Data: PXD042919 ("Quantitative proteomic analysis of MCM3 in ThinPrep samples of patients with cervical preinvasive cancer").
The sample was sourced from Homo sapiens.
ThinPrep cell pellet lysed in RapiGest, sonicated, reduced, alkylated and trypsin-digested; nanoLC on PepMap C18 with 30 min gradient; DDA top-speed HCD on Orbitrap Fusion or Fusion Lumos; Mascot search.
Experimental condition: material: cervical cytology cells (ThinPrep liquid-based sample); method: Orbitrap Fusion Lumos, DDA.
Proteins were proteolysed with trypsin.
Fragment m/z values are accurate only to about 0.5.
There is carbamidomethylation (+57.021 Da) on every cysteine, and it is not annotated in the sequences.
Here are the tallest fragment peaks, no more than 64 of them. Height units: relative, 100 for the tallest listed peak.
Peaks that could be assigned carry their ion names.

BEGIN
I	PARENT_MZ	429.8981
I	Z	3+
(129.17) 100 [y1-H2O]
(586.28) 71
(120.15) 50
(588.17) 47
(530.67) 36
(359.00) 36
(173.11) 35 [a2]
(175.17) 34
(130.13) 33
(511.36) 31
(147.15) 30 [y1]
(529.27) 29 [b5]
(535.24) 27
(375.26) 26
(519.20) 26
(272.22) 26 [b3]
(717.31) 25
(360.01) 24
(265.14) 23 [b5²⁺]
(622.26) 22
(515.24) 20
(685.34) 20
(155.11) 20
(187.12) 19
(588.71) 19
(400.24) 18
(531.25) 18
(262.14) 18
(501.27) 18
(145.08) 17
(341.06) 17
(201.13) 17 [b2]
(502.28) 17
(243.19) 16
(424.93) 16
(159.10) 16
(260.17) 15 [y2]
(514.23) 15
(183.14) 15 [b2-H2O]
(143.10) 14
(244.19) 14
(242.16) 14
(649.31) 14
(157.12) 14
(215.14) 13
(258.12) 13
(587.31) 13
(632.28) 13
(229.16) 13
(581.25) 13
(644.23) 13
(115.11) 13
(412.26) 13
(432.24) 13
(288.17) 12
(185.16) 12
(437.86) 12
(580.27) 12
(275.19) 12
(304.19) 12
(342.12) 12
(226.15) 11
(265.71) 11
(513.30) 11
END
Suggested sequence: EAAEKEQELLK, 98%
Mods: none
Molecular formula: C55H94N14O21
Bonds covered: 5 of 10
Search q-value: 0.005
Observed mass: 1286.672 Da
Residues the ladder does not order: E1-A2, E4-K5, E6-L9